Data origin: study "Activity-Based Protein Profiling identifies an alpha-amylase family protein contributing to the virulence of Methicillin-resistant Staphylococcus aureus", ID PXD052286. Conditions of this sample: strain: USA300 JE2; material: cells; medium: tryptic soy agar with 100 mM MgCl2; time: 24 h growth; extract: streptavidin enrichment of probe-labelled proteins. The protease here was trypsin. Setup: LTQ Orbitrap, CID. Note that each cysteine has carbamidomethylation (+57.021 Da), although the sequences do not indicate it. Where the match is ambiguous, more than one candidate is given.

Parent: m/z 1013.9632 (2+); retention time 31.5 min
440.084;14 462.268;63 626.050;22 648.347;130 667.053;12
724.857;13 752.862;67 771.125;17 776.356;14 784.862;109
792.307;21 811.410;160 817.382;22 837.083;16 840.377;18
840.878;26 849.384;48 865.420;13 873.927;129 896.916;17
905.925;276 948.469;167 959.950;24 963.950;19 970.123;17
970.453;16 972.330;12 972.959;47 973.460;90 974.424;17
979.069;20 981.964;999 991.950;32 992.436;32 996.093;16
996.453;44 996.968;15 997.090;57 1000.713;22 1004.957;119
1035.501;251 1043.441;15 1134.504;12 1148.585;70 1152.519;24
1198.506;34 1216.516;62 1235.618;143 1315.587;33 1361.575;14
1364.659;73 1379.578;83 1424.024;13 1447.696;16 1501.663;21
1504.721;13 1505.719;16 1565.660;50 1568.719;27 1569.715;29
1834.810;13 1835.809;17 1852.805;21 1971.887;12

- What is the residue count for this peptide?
  Residues: 17.

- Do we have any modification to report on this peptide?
  Yes. Present: oxidation on M6.

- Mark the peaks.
  y4 = 462.27, y5 = 648.35, y6 = 811.41, y7 = 948.47, y8 = 1035.50, y9 = 1148.59, y10 = 1235.62, y11 = 1364.66, y13 = 1568.72, y13^2 = 784.86, y14^2 = 849.38, y15^2 = 905.93, b7 = 792.31, b11 = 1216.52, b12 = 1379.58, b13 = 1565.66, b16 = 1852.81, y12-CH4SO = 1447.70, y13-CH4SO = 1504.72, y13-CH4SO^2 = 752.86, y13-NH3^2 = 776.36, y14-CH4SO^2 = 817.38, y14-H2O^2 = 840.38, y14-NH3^2 = 840.88, y15-CH4SO^2 = 873.93, y15-H2O^2 = 896.92, b11-CH4SO = 1152.52, b11-H2O = 1198.51, b12-CH4SO = 1315.59, b12-H2O = 1361.58, b13-CH4SO = 1501.66, b16-H2O = 1834.81, precursor-CH4SO^2 = 981.96, precursor-H2O^2 = 1004.96, y13-CH4SO iso1 = 1505.72, y13 iso1 = 1569.72, b16-H2O iso1 = 1835.81

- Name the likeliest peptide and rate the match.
  TDIEGM[+15.9949]ESLSHYWSTVR
Conf.: 99%

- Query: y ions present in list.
  y4, y5, y6, y7, y8, y9, y10, y11, y13, y14 and y15.

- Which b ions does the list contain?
  b7, b11, b12, b13 and b16.

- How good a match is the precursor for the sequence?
  From the calculated m/z, 1013.9624, an error of +0.8 ppm follows.